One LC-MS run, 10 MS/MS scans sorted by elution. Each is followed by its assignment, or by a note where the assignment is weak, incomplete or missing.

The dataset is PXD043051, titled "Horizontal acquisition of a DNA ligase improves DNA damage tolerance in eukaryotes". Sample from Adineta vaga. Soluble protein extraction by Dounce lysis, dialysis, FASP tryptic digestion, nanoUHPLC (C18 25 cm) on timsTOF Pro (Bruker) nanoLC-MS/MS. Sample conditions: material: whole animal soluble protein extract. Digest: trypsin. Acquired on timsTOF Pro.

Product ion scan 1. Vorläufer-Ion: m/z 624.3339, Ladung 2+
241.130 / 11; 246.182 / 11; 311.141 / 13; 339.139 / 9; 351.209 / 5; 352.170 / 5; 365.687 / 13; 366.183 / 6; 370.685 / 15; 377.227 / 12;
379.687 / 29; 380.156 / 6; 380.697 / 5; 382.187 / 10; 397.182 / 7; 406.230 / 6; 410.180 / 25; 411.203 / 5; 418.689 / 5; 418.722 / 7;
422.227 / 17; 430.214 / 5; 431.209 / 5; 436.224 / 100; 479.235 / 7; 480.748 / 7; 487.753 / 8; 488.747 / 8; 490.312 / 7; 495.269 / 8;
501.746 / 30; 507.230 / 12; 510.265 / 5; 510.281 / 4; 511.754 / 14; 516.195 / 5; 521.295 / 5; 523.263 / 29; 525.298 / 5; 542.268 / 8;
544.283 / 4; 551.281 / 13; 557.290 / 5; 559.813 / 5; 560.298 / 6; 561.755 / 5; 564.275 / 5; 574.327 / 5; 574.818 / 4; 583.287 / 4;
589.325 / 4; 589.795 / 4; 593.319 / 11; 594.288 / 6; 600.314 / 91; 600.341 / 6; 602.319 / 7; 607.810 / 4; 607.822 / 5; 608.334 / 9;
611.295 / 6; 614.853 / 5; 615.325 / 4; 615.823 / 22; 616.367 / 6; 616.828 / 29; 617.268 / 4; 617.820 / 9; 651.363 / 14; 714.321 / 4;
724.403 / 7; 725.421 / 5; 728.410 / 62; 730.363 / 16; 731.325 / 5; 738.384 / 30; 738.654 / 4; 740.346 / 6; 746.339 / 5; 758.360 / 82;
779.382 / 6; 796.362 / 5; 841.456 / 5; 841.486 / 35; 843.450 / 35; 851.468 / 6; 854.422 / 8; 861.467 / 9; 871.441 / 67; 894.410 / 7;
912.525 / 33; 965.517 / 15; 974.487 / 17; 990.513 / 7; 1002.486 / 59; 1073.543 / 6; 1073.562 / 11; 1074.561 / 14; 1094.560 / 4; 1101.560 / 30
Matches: unidentified
Precursor neutral mass: 1246.653 Da

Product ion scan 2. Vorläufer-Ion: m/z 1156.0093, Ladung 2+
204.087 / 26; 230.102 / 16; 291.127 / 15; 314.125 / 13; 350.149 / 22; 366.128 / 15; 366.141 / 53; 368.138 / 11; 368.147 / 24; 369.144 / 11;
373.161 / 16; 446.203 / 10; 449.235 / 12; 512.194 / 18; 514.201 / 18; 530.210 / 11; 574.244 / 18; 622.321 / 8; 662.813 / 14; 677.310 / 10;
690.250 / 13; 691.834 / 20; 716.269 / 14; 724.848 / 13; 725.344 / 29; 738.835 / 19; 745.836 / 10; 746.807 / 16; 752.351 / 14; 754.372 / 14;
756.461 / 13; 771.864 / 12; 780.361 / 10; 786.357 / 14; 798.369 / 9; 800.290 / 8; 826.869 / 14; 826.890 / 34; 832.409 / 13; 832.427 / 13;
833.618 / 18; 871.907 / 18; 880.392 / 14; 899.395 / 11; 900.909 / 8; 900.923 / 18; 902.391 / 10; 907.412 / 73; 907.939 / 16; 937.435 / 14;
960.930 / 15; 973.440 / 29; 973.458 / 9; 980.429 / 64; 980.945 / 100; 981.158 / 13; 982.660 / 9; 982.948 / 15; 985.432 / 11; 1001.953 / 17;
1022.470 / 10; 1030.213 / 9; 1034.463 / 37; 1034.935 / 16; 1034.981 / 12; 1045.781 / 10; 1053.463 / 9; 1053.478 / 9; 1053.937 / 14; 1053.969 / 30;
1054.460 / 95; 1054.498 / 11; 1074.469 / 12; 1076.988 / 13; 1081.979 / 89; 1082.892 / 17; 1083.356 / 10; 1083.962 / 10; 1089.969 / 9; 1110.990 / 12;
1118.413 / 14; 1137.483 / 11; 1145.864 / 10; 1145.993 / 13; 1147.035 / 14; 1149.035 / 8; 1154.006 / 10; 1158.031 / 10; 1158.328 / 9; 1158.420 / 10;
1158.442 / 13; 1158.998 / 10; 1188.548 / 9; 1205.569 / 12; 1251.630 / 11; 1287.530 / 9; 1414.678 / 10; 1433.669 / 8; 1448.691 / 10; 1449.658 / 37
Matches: unassigned
Precursor neutral mass: 2310.004 Da

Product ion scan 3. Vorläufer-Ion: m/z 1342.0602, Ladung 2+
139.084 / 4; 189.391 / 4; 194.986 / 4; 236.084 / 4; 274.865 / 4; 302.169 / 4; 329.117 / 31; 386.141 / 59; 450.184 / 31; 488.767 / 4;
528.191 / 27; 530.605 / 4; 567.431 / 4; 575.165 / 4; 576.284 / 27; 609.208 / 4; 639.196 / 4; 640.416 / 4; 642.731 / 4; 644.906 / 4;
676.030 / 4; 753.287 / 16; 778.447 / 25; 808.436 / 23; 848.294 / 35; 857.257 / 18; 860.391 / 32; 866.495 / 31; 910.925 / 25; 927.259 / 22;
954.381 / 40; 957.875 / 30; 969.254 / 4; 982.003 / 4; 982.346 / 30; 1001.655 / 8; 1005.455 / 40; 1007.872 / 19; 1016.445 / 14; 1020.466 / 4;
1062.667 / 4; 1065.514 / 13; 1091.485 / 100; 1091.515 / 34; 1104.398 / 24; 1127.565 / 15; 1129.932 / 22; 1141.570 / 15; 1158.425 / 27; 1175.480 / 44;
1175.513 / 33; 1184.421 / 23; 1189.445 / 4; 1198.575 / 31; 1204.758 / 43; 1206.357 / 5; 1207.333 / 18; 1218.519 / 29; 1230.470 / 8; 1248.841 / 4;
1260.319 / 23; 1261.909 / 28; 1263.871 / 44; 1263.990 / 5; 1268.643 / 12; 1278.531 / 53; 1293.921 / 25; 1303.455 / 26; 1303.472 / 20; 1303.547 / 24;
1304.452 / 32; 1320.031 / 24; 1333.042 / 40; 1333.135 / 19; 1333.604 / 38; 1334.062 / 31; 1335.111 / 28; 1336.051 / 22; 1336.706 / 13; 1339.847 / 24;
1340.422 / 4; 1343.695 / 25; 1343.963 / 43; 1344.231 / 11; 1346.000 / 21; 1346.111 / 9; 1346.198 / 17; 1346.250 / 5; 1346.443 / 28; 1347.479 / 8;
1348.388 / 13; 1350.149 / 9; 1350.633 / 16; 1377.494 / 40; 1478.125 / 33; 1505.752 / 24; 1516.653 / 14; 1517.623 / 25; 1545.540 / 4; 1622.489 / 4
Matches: unassigned
Precursor neutral mass: 2682.106 Da

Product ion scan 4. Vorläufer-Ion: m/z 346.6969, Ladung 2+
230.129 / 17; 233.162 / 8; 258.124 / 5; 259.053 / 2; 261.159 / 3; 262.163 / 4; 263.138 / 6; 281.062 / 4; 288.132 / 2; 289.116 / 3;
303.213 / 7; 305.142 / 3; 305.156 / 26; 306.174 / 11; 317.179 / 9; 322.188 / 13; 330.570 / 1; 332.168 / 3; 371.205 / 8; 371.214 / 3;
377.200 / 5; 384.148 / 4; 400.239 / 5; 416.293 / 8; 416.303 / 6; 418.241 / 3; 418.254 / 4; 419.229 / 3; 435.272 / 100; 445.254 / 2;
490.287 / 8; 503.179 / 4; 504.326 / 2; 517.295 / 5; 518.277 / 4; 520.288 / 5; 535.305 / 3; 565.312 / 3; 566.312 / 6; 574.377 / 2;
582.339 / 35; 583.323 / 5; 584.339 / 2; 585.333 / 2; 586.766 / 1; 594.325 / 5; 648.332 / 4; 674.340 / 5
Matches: none found
Precursor neutral mass: 691.379 Da

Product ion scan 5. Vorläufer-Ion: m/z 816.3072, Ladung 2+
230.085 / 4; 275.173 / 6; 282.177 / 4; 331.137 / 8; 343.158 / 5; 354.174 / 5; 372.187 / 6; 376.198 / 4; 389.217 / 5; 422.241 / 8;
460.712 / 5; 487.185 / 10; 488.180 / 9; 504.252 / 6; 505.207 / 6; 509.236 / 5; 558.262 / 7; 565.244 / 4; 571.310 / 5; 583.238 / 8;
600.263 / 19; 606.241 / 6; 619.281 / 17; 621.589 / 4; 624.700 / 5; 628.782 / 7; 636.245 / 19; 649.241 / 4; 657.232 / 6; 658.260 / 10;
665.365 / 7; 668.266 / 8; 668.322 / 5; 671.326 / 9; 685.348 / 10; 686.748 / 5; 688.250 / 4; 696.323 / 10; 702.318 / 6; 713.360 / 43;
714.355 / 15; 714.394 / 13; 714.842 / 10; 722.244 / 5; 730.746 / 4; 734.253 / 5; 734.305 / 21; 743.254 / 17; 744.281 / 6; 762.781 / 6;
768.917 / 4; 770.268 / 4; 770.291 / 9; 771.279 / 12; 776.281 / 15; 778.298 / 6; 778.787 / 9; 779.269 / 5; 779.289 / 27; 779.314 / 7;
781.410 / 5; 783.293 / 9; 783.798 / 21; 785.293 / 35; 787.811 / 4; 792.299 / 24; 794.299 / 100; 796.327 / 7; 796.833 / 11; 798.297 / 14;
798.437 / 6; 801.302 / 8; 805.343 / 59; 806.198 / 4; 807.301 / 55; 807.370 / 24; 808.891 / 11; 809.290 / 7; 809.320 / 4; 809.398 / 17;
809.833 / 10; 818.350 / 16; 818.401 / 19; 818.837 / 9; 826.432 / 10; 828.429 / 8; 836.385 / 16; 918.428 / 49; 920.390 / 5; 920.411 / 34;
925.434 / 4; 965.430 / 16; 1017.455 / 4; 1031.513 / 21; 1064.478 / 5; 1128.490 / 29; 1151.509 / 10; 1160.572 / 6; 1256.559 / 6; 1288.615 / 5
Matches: not identified
Precursor neutral mass: 1630.600 Da

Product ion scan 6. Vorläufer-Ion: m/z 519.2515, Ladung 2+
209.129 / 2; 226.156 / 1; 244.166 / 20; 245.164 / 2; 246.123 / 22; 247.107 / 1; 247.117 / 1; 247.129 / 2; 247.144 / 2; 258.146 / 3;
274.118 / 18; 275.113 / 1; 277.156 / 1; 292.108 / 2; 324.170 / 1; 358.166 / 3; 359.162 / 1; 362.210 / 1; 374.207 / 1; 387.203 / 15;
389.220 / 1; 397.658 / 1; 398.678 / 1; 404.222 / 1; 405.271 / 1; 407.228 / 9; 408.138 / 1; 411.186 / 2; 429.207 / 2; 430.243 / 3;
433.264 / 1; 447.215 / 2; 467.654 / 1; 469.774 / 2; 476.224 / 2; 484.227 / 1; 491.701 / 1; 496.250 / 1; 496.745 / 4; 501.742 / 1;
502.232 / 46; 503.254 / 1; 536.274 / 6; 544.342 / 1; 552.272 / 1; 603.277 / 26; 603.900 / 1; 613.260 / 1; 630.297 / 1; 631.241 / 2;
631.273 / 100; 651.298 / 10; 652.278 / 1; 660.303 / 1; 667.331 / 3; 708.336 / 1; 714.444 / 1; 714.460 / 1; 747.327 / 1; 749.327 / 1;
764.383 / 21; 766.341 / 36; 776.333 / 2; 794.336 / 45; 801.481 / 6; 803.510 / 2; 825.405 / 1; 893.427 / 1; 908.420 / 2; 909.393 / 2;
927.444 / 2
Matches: no reliable match
Precursor neutral mass: 1036.488 Da

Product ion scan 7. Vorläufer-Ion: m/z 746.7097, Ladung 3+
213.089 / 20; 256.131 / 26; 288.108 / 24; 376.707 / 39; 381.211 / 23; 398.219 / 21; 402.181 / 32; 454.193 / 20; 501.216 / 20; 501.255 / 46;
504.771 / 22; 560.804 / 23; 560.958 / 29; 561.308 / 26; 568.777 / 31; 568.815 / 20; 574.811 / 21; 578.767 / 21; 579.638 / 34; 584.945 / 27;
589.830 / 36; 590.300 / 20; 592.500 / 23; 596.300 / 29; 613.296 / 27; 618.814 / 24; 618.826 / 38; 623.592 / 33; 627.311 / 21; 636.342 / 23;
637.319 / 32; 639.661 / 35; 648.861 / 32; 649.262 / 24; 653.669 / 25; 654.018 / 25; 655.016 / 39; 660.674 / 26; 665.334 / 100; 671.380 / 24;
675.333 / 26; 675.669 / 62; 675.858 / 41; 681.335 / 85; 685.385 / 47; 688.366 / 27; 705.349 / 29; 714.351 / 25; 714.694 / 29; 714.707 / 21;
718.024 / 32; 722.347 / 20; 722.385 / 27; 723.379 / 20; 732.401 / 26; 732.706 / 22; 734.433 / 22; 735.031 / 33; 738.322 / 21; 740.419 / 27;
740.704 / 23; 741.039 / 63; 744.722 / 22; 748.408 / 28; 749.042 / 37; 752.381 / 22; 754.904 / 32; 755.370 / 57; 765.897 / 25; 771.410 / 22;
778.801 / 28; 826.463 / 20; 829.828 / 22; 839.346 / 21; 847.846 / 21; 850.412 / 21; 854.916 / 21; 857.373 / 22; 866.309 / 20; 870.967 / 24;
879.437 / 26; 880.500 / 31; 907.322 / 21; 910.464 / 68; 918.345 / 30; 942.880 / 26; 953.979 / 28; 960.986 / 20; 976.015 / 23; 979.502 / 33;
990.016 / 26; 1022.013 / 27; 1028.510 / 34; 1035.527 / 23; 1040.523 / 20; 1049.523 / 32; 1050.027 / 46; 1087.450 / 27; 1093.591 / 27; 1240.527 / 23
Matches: no peptide assigned
Precursor neutral mass: 2237.107 Da

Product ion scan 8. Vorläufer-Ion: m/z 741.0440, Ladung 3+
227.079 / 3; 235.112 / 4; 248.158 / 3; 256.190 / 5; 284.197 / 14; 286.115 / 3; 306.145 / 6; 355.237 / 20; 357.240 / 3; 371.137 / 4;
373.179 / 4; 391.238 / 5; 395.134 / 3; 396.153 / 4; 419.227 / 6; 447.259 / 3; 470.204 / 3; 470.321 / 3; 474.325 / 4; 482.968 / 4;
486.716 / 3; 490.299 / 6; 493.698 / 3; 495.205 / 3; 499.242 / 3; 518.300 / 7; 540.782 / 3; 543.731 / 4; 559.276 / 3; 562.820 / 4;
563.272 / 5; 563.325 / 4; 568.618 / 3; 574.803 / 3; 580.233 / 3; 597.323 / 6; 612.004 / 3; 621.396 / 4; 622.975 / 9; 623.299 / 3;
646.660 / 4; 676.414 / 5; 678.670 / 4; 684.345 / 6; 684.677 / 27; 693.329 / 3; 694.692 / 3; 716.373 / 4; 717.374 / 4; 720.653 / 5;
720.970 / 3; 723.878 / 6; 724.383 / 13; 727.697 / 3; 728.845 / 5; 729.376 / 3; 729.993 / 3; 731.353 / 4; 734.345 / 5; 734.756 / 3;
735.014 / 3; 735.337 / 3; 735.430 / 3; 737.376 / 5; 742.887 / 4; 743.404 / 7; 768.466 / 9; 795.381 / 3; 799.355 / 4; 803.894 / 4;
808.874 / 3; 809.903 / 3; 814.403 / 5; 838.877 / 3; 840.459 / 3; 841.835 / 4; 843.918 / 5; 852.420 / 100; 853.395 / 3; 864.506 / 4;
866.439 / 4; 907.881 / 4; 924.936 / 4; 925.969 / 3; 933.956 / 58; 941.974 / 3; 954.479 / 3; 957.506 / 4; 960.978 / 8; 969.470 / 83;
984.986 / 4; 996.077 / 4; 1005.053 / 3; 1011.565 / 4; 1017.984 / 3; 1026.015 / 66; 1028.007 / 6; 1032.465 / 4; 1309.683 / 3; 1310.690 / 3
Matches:
1) AVIAYPC(cam)HGQGGNQFFLLTK 98%
Chemical formula: C102H153N27O27S | Monoisotopic mass: 2220.1150 Da | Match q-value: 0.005 | Precursor neutral mass: 2220.110 Da
Explained peaks:
y2	248.158
b3	284.197
b4	355.237
internal-VIAY	447.259
y4	474.325
a5	490.299
b5	518.300
internal-PC(cam)HGQ	580.233
y5	621.396
y18^3	684.345
y13^2	723.878
y6	768.466
y14-17^2	795.381
y14^2	803.894
y15-17^2	843.918
y15^2	852.420
y16-18^2	924.936
y16^2	933.956
b9	969.470
y18^2	1026.015
y12	1309.683
y12 M+1	1310.690

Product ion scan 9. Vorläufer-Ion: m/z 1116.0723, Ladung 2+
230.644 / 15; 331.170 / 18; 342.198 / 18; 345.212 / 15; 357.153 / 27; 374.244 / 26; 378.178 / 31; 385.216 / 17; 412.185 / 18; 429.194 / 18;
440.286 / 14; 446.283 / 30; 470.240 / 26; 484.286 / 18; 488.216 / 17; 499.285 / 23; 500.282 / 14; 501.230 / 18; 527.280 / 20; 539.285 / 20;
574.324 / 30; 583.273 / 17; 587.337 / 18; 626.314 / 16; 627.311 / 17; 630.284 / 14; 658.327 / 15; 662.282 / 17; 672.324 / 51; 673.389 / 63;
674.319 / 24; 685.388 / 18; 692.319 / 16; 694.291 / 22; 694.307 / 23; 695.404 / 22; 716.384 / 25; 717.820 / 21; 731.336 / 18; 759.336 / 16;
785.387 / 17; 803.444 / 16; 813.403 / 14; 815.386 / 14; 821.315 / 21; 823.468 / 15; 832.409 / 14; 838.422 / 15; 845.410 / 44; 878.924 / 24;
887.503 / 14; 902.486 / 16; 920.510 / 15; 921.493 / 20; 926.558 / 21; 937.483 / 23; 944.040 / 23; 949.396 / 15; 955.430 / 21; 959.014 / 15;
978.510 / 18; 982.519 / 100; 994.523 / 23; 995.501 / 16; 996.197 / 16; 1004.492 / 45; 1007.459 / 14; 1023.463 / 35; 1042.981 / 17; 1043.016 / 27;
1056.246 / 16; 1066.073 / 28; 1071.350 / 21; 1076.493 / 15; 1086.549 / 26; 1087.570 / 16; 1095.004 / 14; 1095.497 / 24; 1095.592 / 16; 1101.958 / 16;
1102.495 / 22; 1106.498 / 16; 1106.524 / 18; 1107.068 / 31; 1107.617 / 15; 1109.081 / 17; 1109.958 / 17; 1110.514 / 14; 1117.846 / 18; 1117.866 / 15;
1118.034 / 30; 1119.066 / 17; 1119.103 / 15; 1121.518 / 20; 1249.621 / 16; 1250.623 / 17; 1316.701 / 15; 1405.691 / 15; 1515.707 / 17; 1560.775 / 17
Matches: none found
Precursor neutral mass: 2230.130 Da

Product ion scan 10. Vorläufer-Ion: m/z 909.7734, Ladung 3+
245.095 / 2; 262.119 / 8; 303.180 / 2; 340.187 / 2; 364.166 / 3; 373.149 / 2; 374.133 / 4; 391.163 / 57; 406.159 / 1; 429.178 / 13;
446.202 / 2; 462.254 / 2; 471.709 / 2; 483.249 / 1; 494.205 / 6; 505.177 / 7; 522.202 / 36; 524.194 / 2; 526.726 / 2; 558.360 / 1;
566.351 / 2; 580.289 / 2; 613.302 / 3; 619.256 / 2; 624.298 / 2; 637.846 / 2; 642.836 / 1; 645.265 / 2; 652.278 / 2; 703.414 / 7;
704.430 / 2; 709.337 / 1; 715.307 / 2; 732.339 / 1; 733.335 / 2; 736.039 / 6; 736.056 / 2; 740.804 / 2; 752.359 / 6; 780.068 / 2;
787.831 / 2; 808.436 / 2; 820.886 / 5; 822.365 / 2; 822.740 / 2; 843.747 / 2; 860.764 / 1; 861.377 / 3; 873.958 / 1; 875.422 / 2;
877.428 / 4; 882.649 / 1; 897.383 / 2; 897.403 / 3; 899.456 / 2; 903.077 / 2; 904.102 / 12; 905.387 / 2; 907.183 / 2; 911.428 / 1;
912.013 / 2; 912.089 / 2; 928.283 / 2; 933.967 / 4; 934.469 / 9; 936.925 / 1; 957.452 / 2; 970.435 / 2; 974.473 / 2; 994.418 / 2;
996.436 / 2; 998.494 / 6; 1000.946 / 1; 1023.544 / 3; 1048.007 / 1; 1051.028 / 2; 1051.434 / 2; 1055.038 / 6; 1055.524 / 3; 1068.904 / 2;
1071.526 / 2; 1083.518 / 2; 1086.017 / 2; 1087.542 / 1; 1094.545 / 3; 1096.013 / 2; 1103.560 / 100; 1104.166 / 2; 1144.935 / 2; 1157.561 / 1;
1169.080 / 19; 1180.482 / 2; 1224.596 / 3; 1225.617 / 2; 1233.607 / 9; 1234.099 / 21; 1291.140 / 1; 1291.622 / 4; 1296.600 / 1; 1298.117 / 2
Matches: unassigned
Precursor neutral mass: 2726.298 Da